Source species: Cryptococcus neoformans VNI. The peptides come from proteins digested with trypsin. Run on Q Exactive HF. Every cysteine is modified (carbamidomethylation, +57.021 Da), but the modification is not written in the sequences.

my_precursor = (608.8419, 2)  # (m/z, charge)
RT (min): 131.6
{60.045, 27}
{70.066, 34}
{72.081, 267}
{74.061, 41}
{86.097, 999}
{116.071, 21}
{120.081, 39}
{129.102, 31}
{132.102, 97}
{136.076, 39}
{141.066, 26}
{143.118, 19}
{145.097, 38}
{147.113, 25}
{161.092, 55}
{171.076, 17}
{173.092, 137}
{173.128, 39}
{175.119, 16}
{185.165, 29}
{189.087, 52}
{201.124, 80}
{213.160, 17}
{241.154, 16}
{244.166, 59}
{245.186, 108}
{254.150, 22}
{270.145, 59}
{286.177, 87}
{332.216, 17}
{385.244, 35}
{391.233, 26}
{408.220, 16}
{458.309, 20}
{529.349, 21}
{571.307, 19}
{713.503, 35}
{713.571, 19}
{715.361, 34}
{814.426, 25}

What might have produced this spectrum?
TALVDASGVASLL
Est. probability: 99%

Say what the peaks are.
{"imm S": 60.05, "imm V": 72.08, "a1+": 74.06, "imm L/I": 86.10, "y1+": 132.10, "a2+": 145.10, "b2+": 173.09, "internal SL-CO": 173.13, "internal LV-CO": 185.17, "internal SL": 201.12, "internal LV": 213.16, "y2+": 245.19, "b3+": 286.18, "y3+": 332.22, "b4+": 385.24, "b6+": 571.31, "b8+": 715.36, "b9+": 814.43}

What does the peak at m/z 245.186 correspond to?
The ion at m/z 245.186 is y2+, corresponding to the last 2 residues (LL), charge 1+.